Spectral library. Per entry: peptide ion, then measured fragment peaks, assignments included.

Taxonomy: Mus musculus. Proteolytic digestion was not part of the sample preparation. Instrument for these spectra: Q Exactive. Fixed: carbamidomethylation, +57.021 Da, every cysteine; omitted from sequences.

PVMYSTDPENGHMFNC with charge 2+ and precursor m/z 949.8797
102.055 5 immonium E
104.053 5 immonium M
110.071 13 immonium H
120.081 10 immonium F
126.055 7
129.102 20
133.043 4 immonium C(cam)
136.075 17 immonium Y
138.054 11
159.091 7
169.097 5
169.133 76 a2
171.076 4
179.047 8 y1
186.074 4
187.107 4
197.128 100 b2
201.134 6
204.086 10
226.118 4
227.101 4 int. PE
266.149 3
267.115 14 int. MY-CO
269.111 5
276.065 5 y2-NH3
284.159 5
293.090 10 y2
295.110 7 int. MY
309.155 4
328.167 44 b3
355.097 12
382.140 5 int. MYS
463.235 16 a4
491.231 11 b4
507.228 4
535.224 8 int. PENGH
578.263 6 b5
666.259 10 int. PENGHM
708.253 8 y5
743.361 3
765.272 8 y6
776.324 4 b7-H2O
794.335 17 b7
813.333 7
879.310 7 y7
918.439 4
927.374 6
928.355 7
930.249 6
930.446 10
930.652 5
941.450 4
1088.365 8 y9-NH3
1105.408 59 y9
1220.434 5 y10
1321.486 7 y11
1328.542 4 b12
1408.509 6 y12
1485.701 4
1571.579 7 y13
1572.601 5
1702.575 4
1703.618 5
1870.897 6
Certainty: firm, 99%

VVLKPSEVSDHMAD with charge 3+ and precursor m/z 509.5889
102.055 7 immonium E
110.071 25 immonium H
120.081 26
129.102 100
130.050 3
136.061 4
136.075 14
143.118 3
157.133 3
159.091 5
166.086 7
171.149 38 a2
173.128 2
175.119 2
185.092 3
185.164 3
199.144 12 b2
201.123 8
207.098 7
226.154 3
235.105 3
240.134 2
242.186 11
267.082 5
269.106 3
296.124 2 int. PSE-H2O
311.145 3
314.134 3 int. PSE
322.112 3 int. SDH-H2O
340.124 6 int. SDH
429.269 3
471.166 4 int. SDHM
473.179 4 y4
542.198 2
555.310 2
586.269 4
608.263 2 y11++
615.255 2 int. PSEVSD
654.375 3
675.238 8 y6
752.312 11
753.444 6 b7
774.299 2 y7
868.457 3
876.437 4
880.407 3
883.346 8
954.391 5
990.380 4 y9
1017.562 4
1062.644 2
1069.428 5 y10-H2O
1087.430 37 y10
1092.562 3
1263.629 9
1281.739 4
1342.702 3
1364.768 3
1400.694 3
1427.687 5 y13
1453.822 4
1524.834 3
1698.880 5
1751.913 4
Certainty: firm, 99%